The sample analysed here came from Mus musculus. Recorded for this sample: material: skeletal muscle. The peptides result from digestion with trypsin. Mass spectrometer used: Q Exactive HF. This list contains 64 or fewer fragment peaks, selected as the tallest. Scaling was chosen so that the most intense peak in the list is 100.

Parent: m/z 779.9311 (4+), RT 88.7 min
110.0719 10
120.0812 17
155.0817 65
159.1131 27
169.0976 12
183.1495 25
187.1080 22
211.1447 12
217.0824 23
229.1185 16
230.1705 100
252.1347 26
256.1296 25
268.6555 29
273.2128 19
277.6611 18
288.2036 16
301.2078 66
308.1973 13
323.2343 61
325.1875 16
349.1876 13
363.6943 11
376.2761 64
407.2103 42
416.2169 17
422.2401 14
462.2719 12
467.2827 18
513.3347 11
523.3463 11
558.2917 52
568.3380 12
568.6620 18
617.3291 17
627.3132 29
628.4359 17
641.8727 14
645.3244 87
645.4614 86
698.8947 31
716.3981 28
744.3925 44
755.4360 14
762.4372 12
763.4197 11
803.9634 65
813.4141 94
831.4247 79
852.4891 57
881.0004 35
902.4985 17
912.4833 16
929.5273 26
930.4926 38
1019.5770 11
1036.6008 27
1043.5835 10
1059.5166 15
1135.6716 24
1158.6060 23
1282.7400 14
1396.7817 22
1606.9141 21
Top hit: [TMT6plex]-APC[Carbamidomethyl]SVSVLDTPGPPINFVFEDIRK[TMT6plex]
How sure: very strong
Runners-up: n/a
PTMs: a TMT 6/10/11-plex tag on the N-terminus, carbamidomethylation on C3 and a TMT 6/10/11-plex tag on K24; Precursor mass error: +5.5 ppm; Species: Mus musculus; Neutral mass: 3115.695 Da
What each peak is:
ion	m/z
y1	376.28
y3	645.46
y3^2	323.23
y6	1036.60
y7	1135.67
y7^2	568.34
y8	1282.74
y8^2	641.87
y9	1396.78
y9^2	698.89
y10^2	755.44
y11	1606.91
y11^2	803.96
y12^2	852.49
y12^3	568.66
y13^2	881.00
y14^2	929.53
b1	301.21
b3	558.29
b4	645.32
b5	744.39
b6	831.42
b7	930.49
b8	1043.58
b9	1158.61
y3-NH3	628.44
y6-NH3	1019.58
b4-H2O	627.31
b6-H2O	813.41
b7-H2O	912.48
a1	273.21
a4	617.33
a5	716.40
a7	902.50
int PG	155.08
int SV-CO	159.11
int SV-H2O	169.10
int PI-CO	183.15
int SV	187.11
int PI	211.14
int DT	217.08
int LD	229.12
int PGP	252.13
int TPG	256.13
int PPI	308.20
int PIN	325.19
int PGPP	349.19
int PPIN	422.24
int PGPPI	462.27
imm. F	120.08
cleaved tag	230.17